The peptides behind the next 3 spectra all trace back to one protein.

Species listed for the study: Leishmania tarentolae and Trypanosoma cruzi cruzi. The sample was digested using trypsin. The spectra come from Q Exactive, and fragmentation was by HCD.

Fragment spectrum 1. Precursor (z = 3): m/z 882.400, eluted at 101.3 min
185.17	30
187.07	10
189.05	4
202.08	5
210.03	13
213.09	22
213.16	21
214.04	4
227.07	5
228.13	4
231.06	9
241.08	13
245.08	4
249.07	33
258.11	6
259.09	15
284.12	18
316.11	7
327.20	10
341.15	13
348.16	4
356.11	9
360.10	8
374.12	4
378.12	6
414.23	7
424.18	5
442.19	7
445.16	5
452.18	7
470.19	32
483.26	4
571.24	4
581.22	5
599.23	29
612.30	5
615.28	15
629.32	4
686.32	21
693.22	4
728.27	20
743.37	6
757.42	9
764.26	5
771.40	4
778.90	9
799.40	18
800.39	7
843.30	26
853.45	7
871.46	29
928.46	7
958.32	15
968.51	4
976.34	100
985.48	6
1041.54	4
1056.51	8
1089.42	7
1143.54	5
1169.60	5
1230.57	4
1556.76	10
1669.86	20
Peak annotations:
249.07  y2 +DD
378.12  y3 +E
693.22  y6 +GEE
764.26  y7 +A
976.34  y9 +PD
1089.42  y10 +I
213.16  b2 +VL
327.20  b3 +N
414.23  b4 +S
629.32  b7 +SGA
757.42  b8 +K
871.46  b9 +N
968.51  b10 +P
743.37  b15 2+
1556.76  b16 +A
778.90  b16 2+
1669.86  b17 +I
231.06  y2-H2O
360.10  y3-H2O
958.32  y9-H2O
483.26  b5-H2O
612.30  b7-NH3
853.45  b9-H2O
185.17  a2
187.07  internal-DA
202.08  internal-NS
213.09  internal-PD
227.07  internal-ED-H2O
228.13  internal-LN
241.08  internal-EE-H2O
245.08  internal-ED
258.11  internal-AGE
259.09  internal-EE
284.12  internal-PDA
316.11  internal-GEE
341.15  internal-PDAG
348.16  internal-FEA
356.11  internal-EED-H2O
374.12  internal-EED
445.16  internal-GEEE
470.19  internal-PDAGE
599.23  internal-PDAGEE
615.28  internal-PPSGFE
Possible peptides:
1) VLNSSGAKNPPSGFEAIPDAGEEEDD (99%)

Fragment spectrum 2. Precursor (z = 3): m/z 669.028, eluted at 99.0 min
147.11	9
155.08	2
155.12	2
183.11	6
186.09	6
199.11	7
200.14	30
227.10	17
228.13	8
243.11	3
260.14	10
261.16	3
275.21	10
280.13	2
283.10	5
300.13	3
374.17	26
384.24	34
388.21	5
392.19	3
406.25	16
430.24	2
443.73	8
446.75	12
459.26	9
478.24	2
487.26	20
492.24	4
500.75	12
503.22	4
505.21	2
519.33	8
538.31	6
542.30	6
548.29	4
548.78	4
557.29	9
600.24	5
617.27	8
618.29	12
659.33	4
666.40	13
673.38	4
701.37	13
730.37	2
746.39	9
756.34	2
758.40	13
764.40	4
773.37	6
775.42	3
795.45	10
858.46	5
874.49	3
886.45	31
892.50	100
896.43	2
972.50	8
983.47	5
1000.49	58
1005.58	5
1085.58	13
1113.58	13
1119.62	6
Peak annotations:
147.11  y1 +K
275.21  y2 +K
406.25  y3 +M
519.33  y4 +I
666.40  y5 +F
795.45  y6 +E
892.50  y7 +P
446.75  y7 2+
1005.58  y8 +L
1119.62  y9 +N
228.13  b2 +NL
384.24  b3 +R
538.31  b5 +PG
701.37  b6 +Y
758.40  b7 +G
886.45  b8 +Q
443.73  b8 2+
1000.49  b9 +N
500.75  b9 2+
1113.58  b10 +L
557.29  b10 2+
874.49  y7-H2O
983.47  b9-NH3
492.24  b9-NH3 2+
548.29  b10-H2O 2+
548.78  b10-NH3 2+
200.14  a2
673.38  a6
858.46  a8
972.50  a9
1085.58  a10
155.08  internal-PG
186.09  internal-GQ
199.11  internal-PE-CO
227.10  internal-PE
243.11  internal-QN
260.14  internal-MK
261.16  internal-FI
300.13  internal-GQN
374.17  internal-PEF
487.26  internal-LPEF
503.22  internal-PGYGQ
617.27  internal-PGYGQN
618.29  internal-PEFIM
746.39  internal-PEFIMK
Possible peptides:
1) NLRPGYGQNLPEFIMKK (99%)

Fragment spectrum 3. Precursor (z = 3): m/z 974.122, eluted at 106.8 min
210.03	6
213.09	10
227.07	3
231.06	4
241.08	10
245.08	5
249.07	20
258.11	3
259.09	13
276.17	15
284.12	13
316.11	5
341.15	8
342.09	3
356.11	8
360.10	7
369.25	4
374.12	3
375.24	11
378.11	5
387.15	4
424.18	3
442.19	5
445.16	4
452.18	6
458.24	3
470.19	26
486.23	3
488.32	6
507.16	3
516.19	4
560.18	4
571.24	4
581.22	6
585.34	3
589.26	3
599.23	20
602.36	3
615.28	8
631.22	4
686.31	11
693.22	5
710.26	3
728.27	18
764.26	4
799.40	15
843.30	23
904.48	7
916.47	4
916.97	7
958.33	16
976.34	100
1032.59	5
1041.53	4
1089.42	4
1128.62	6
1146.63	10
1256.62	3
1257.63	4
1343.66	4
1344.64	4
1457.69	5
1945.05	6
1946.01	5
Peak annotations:
249.07  y2 +DD
378.11  y3 +E
507.16  y4 +E
693.22  y6 +GE
764.26  y7 +A
976.34  y9 +PD
1089.42  y10 +I
276.17  b2 +FK
375.24  b3 +V
488.32  b4 +L
602.36  b5 +N
904.48  b9
1032.59  b10 +K
1146.63  b11 +N
916.47  b18 2+
231.06  y2-H2O
360.10  y3-H2O
958.33  y9-H2O
585.34  b5-NH3
1128.62  b11-H2O
213.09  internal-PD
227.07  internal-ED-H2O
241.08  internal-EE-H2O
245.08  internal-ED
258.11  internal-AGE
259.09  internal-EE
284.12  internal-PDA
316.11  internal-GEE
341.15  internal-PDAG
356.11  internal-EED-H2O
374.12  internal-EED
387.15  internal-AGEE
445.16  internal-GEEE
470.19  internal-PDAGE
486.23  internal-PPSGF
589.26  internal-PSGFEA
599.23  internal-PDAGEE
615.28  internal-PPSGFE
916.97  b18 2+ M+1
Possible peptides:
1) FKVLNSSGAKNPPSGFEAIPDAGEEEDD (99%)

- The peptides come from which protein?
  Uncharacterized protein (LtaPh_2701800, A0A640KK98, Leishmania tarentolae).

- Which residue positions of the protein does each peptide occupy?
  NLRPGYGQNLPEFIMKK (73-89), FKVLNSSGAKNPPSGFEAIPDAGEEEDD (152-179), VLNSSGAKNPPSGFEAIPDAGEEEDD (154-179).

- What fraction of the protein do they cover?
  45 of 179 residues, which is 25%.